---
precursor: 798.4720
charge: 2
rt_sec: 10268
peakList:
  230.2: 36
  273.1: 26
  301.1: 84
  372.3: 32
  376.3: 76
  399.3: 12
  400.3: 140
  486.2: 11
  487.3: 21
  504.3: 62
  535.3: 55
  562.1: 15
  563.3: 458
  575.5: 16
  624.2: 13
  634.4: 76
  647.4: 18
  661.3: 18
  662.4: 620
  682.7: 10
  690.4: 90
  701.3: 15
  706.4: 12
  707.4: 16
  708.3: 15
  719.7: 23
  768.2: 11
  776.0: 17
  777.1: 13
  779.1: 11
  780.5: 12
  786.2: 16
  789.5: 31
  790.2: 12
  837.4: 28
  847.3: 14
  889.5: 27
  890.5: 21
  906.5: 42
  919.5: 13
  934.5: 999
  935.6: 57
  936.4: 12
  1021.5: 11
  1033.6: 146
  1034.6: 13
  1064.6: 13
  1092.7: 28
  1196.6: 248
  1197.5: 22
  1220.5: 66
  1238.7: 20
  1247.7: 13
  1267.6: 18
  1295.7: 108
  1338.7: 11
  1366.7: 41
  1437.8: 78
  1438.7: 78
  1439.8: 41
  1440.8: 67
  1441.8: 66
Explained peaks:
376.3  y1
504.3  y2
690.4  y3
837.4  y4
934.5  y5
1033.6  y6
1196.6  y7
1295.7  y8
301.1  b1
400.3  b2
563.3  b3
662.4  b4
906.5  b6
1092.7  b7
1220.5  b8
487.3  y2-NH3
273.1  a1
372.3  a2
535.3  a3
634.4  a4
789.5  parent-H2O 2+
935.6  y5 iso1
1034.6  y6 iso1
1197.5  y7 iso1
Call: [+229.1629]-AVYVPFWQK[+229.1629], probability 99%
Modifications: a TMT 6/10/11-plex tag on the N-terminus and a TMT 6/10/11-plex tag on K9 | Molecular formula: C74[13C]8H120N14[15N]2O16 | Precursor mass error: +1.1 ppm | Share of listed intensity explained: 80% | Cleavages seen: 8 of 8 | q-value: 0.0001 | Measured neutral mass: 1594.929 Da

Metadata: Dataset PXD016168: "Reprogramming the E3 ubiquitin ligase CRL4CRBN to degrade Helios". Organism: Homo sapiens. Recorded for this sample: run type: fraction series; strain: Jurkat; material: cells; health: T-cell acute lymphoblastic leukemia cell line; time: 4 hours; tmt channels: vehicle (DMSO) x3, ALV1 1 µM, ALV2 1 µM; fraction: 6. Digestion protease: trypsin. The measurements used Orbitrap Fusion Lumos as the mass spectrometer and CID for fragmentation. Expect fragment mass errors of up to 0.5 m/z.